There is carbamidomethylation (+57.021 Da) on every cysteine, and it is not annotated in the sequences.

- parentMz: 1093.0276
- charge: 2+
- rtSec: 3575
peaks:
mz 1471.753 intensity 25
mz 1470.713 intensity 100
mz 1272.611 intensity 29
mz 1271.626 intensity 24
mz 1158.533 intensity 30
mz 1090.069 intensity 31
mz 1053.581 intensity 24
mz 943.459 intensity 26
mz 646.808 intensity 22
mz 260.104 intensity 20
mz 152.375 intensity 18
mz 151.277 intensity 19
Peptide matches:
* DIMQQVAQLSQFDEELYK - 0.60
Observed mass: 2184.041 Da
Assignments: 943.459 is y7, 1158.533 is y9, 1271.626 is y10, 1470.713 is y12

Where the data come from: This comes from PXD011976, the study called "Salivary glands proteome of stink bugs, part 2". The sample was taken from Nezara viridula. Conditions of this sample: material: salivary glands; sex and stage: mature female; extract: soluble protein extract, trypsin digest. The protease used was trypsin. Tandem mass spectra were obtained on Q Exactive Plus.